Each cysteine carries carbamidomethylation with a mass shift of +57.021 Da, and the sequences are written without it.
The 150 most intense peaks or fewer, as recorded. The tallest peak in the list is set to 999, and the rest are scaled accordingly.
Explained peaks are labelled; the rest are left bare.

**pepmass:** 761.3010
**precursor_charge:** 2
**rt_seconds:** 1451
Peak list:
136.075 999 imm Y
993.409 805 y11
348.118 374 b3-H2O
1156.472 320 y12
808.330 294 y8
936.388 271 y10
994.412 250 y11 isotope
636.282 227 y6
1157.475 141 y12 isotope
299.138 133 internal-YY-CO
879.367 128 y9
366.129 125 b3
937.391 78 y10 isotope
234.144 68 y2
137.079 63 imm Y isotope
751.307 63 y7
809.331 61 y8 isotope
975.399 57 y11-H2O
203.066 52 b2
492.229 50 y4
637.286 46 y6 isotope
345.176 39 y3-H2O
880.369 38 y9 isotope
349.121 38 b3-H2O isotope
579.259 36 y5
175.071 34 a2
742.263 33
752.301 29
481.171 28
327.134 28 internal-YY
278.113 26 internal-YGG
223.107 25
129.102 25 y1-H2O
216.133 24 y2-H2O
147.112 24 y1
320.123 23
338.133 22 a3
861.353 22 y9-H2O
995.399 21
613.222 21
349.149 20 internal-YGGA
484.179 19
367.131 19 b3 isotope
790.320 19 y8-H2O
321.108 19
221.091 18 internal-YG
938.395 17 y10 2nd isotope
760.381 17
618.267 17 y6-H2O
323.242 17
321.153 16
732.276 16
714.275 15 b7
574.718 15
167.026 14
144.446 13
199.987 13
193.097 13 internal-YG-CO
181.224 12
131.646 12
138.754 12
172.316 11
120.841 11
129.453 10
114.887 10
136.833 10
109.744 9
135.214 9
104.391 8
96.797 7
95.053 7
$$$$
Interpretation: DSYYGGAGDGSEESK
Probability correct: 0.99
Could also be: n/a
Monoisotopic mass: 1520.5903 Da
Precursor error: -1.9 ppm
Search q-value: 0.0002
Precursor neutral mass: 1520.587 Da
Residues whose order the peaks leave open: D1-S2

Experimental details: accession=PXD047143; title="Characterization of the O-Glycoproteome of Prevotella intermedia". organism=Prevotella intermedia ATCC 25611 = DSM 20706. Experimental condition: strain: ATCC 25611. Protease used: trypsin. The measurements were made on Orbitrap Fusion Lumos.